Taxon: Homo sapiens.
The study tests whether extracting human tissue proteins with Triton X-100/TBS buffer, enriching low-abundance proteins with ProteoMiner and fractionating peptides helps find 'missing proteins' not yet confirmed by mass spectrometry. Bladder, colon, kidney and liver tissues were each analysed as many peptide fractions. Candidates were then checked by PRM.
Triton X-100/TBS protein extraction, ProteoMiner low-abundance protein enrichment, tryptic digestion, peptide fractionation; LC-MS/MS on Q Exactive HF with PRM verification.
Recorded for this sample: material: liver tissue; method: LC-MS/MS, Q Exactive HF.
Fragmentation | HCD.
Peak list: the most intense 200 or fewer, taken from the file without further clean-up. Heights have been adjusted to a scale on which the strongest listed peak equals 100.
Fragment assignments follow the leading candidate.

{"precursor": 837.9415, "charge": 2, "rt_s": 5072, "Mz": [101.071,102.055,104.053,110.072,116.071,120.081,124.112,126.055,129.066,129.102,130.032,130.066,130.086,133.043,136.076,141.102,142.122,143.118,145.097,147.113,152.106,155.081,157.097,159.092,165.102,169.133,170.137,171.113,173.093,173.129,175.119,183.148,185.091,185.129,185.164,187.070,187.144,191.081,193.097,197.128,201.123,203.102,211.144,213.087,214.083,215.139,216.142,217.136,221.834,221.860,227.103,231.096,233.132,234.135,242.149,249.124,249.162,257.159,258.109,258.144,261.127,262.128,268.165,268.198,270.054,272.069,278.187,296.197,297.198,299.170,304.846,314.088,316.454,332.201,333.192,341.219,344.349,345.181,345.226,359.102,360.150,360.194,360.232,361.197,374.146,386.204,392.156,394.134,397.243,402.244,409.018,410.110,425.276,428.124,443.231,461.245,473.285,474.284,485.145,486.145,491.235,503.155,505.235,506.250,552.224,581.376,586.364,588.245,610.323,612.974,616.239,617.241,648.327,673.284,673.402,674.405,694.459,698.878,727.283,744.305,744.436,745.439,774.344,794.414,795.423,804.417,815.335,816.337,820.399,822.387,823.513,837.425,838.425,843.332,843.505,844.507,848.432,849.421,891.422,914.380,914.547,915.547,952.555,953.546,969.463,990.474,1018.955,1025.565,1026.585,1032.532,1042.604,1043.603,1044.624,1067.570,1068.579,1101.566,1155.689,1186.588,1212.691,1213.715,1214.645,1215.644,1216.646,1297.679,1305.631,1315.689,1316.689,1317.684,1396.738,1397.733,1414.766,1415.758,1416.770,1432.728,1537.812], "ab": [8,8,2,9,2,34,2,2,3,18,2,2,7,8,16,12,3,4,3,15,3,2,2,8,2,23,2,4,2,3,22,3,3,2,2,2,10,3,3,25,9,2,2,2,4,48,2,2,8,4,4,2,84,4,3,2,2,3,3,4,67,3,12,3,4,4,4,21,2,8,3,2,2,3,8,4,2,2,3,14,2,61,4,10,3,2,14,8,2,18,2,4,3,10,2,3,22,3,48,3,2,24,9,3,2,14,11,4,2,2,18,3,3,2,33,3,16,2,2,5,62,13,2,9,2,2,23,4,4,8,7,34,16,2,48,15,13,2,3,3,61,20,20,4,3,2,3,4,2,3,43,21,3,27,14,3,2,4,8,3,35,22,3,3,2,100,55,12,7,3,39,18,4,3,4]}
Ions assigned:
- 215.139: y2 +PV
- 425.276: y4 +PL
- 581.376: y5 +R
- 694.459: y6 +L
- 823.513: y7 +E
- 952.555: y8 +E
- 1067.570: y9 +D
- 1214.645: y10 +F
- 1315.689: y11 +T
- 1414.766: y12 +V
- 261.127: b2 +M[Oxidation]L
- 360.194: b3 +V
- 461.245: b4 +T
- 197.128: y2-H2O
- 1297.679: y11-H2O
- 1396.738: y12-H2O
- 698.878: y12-H2O²⁺
- 296.197: b3-CH4SO
- 397.243: b4-CH4SO
- 443.231: b4-H2O
- 233.132: a2
- 332.201: a3
- 102.055: Imm-E
- 104.053: Imm-M
- 120.081: Imm-F
- 216.142: y2+i
- 234.135: a2+i
- 262.128: b2+i
- 297.198: b3-CH4SO+i
- 361.197: b3+i
- 1068.579: y9+i
- 1215.644: y10+i
- 1216.646: y10+2i
- 1316.689: y11+i
- 1317.684: y11+2i
- 1397.733: y12-H2O+i
- 1415.758: y12+i
- 1416.770: y12+2i
Putative IDs:
* M[Oxidation]LVTFDEELRPLPV (high)
Modified residues: oxidation on M1 | Molecular formula: C76H123N17O23S | Monoisotopic mass: 1673.8698 Da | Error: -0.8 ppm | Share of listed intensity explained: 42% | Cleavages seen: 10 of 13 | Protein: 26S proteasome non-ATPase regulatory subunit 2 (PSMD2, Q13200) | Species: Homo sapiens